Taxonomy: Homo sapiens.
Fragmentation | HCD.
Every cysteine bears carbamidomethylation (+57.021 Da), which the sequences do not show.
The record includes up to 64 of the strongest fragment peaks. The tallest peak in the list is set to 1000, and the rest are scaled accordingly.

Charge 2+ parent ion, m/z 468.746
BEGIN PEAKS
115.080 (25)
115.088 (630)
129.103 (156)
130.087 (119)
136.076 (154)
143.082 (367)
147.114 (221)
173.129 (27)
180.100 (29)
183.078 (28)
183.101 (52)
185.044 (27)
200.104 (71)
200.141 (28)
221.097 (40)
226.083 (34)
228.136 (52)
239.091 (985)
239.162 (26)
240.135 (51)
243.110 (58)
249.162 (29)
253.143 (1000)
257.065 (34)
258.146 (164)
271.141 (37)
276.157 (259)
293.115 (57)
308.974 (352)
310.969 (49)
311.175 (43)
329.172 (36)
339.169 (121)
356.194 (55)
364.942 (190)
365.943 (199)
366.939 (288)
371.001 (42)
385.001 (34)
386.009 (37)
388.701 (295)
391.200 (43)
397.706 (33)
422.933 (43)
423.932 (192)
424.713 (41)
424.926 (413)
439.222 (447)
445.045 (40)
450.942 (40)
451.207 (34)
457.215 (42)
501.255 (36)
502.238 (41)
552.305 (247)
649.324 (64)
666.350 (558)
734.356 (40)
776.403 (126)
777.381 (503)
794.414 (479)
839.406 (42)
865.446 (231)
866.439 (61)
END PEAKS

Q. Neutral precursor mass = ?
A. Multiplying (m/z − 1.00728) by 2 gives a neutral mass of 935.477 Da.

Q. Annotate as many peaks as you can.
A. 147.114 y1; 276.157 y2; 439.222 y3; 552.305 y4; 666.350 y5; 794.414 y6; 397.706 y6++; 865.446 y7; 143.082 b2; 271.141 b3; 129.103 y1-H2O; 130.087 y1-NH3; 258.146 y2-H2O; 649.324 y5-NH3; 776.403 y6-H2O; 777.381 y6-NH3; 388.701 y6-H2O++; 424.713 y7-NH3++; 115.088 a2; 200.104 internal AQ; 200.141 internal NL-CO; 228.136 internal NL; 243.110 internal QN; 293.115 internal YE; 356.194 internal QNL; 391.200 internal NLY; 136.076 Imm-Y

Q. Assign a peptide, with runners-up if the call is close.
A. AAQNLYEK
Probability correct: 99%

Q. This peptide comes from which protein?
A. Apolipoprotein C-II (APOC2, P02655), residues 54 to 61.

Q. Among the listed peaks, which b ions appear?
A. b2 and b3.

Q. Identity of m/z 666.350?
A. Peak m/z 666.350 -> y5: the last 5 residues (NLYEK), charge 1+.

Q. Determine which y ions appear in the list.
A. y1, y2, y3, y4, y5, y6 and y7.